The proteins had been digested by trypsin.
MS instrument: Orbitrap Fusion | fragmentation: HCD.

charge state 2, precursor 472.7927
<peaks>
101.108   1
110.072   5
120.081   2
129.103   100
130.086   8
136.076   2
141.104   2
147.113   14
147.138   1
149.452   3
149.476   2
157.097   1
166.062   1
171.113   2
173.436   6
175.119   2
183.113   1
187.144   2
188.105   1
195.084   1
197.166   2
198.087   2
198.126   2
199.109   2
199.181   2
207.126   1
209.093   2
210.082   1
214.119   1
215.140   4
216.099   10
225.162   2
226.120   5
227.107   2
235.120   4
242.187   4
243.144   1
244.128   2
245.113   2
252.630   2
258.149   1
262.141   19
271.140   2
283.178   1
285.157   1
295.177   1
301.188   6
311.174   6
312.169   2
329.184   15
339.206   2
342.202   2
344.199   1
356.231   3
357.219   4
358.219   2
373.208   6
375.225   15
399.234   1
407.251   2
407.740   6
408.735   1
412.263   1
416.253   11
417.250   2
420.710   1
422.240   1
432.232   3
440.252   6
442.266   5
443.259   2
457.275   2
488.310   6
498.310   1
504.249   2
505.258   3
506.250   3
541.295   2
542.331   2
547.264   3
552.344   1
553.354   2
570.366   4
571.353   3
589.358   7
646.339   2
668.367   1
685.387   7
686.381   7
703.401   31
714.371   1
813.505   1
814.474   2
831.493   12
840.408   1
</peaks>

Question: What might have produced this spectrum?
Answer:
#1 IKNTLIDK: very strong

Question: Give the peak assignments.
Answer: 101.108 -> immonium K; 129.103 -> y1-H2O; 130.086 -> y1-NH3; 147.113 -> y1; 187.144 -> TL-CO internal; 188.105 -> NT-CO internal; 198.087 -> NT-H2O internal; 215.140 -> TL internal; 216.099 -> NT internal; 225.162 -> b2-NH3; 242.187 -> b2; 243.144 -> KN internal; 244.128 -> y2-H2O; 245.113 -> y2-NH3; 262.141 -> y2; 311.174 -> NTL-H2O internal; 329.184 -> NTL internal; 339.206 -> b3-NH3; 342.202 -> LID internal; 356.231 -> b3; 357.219 -> y3-H2O; 375.225 -> y3; 407.251 -> y7-H2O 2+; 407.740 -> y7-NH3 2+; 416.253 -> y7 2+; 440.252 -> b4-NH3; 442.266 -> NTLI internal; 457.275 -> b4; 488.310 -> y4; 570.366 -> b5; 571.353 -> y5-H2O; 589.358 -> y5; 685.387 -> y6-H2O; 686.381 -> y6-NH3; 703.401 -> y6; 814.474 -> y7-NH3; 831.493 -> y7

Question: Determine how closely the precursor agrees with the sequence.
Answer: The calculated m/z equals 472.7924; accordingly, the error equals +0.7 ppm.

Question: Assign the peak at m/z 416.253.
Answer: The identity of the m/z 416.253 peak is y7 2+: the last 7 residues (KNTLIDK), charge 2+.

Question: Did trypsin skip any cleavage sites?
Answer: Missed sites: 1, after K2.

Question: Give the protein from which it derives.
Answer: Glucose-1-phosphate adenylyltransferase (glgC, Q8RF63), residues 296 to 303.